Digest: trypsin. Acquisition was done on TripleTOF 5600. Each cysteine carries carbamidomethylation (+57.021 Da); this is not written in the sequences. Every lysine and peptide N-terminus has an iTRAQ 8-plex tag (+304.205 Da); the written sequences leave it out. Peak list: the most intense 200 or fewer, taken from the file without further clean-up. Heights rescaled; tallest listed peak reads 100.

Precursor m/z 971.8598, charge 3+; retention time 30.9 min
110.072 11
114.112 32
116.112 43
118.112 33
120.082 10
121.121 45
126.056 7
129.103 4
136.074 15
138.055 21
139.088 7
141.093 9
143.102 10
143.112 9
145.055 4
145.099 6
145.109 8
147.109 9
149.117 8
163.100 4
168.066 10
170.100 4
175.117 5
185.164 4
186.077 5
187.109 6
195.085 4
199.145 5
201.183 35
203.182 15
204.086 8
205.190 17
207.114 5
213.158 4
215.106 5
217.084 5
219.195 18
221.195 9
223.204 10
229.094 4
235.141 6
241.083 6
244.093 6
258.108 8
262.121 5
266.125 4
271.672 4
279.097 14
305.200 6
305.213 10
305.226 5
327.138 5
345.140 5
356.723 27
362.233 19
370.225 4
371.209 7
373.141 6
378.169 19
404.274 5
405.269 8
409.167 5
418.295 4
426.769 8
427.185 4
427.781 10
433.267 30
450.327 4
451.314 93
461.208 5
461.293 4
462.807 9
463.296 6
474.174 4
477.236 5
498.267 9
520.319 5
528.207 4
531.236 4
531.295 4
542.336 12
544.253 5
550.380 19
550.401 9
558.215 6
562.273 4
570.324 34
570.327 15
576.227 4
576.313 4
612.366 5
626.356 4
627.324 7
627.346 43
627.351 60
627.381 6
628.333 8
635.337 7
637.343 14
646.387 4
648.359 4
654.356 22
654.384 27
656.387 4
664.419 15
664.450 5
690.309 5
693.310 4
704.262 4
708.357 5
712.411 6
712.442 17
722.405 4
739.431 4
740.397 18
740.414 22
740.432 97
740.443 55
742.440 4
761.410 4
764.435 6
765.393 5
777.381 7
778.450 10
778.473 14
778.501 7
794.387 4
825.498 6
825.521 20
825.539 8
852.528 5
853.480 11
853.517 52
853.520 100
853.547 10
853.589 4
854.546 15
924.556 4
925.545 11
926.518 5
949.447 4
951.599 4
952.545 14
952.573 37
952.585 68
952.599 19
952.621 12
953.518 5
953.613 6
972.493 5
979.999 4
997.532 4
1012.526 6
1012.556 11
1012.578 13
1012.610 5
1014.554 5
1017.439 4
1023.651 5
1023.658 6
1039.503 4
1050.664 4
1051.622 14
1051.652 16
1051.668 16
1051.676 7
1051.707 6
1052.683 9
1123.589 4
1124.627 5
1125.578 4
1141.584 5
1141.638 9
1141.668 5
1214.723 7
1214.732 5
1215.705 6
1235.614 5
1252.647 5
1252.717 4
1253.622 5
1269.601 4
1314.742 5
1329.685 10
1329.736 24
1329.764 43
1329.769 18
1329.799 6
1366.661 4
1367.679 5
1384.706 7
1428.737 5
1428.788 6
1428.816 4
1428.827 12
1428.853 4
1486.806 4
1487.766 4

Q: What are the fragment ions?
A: 451.314 = y(1); 550.380 = y(2); 664.419 = y(3); 778.473 = y(4); 925.545 = y(5); 1012.578 = y(6); 1141.638 = y(7); 635.337 = y(8)++; 1384.706 = y(9); 362.233 = b(1); 433.267 = b(2); 570.327 = b(3); 627.351 = b(4); 740.432 = b(5); 853.520 = b(6); 952.585 = b(7); 1051.652 = b(8); 1214.723 = b(9); 1329.736 = b(10); 1428.827 = b(11); 1125.578 = b(18)++; 498.267 = y(6)-NH3++; 1123.589 = y(7)-H2O; 1252.647 = y(8)-NH3; 1366.661 = y(9)-H2O; 1367.679 = y(9)-NH3; 405.269 = a(2); 542.336 = a(3); 712.442 = a(5); 825.521 = a(6); 1023.658 = a(8); 266.125 = int(AHG); 345.140 = int(TDQ); 477.236 = int(VVYD); 110.072 = immonium H; 136.074 = immonium Y; 305.213 = intact tag; 114.112 = reporter; 116.112 = reporter; 118.112 = reporter; 121.121 = reporter

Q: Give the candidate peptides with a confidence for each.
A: GAHGIIVVYDVTDQESFNNVK
Confidence: 99%